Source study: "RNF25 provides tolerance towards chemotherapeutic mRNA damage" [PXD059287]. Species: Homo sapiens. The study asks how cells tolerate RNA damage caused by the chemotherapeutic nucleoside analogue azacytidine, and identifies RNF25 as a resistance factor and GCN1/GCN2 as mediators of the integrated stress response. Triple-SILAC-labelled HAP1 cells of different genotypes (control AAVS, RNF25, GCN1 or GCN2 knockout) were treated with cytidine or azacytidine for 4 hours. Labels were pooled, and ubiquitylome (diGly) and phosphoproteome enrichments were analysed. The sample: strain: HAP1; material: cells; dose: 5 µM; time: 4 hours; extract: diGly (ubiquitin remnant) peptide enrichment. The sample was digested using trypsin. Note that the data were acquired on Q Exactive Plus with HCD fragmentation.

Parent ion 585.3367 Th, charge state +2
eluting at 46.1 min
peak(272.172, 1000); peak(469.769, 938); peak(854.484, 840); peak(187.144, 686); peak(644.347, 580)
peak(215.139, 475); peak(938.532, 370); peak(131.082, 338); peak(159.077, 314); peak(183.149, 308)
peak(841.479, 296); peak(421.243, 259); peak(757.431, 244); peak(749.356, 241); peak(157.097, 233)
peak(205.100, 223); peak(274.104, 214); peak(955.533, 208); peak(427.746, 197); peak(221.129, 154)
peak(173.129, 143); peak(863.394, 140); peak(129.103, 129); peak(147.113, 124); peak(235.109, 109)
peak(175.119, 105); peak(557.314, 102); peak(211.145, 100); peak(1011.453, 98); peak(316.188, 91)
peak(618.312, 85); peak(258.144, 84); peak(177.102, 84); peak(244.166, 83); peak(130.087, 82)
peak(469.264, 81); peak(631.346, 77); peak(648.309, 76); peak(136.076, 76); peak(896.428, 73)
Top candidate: TLTPISAAYAR(+6)
Conf.: 99%
PTMs: a heavy SILAC label on R11; Monoisotopic mass: 1168.6548 Da; Error: +3.5 ppm; Intensity explained: 36%; Bond coverage: 5 of 10; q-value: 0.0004; From protein: Bifunctional purine biosynthesis protein ATIC (ATIC, P31939); Residues the ladder does not order: T1-L2, A7-R11
Explained peaks:
- immonium Y, 136.076
- a2, 187.144
- b2, 215.139
- b3, 316.188
- y8++, 427.746
- y9-H2O++, 469.264
- y5, 557.314
- y6, 644.347
- y7, 757.431
- y8, 854.484
- y9, 955.533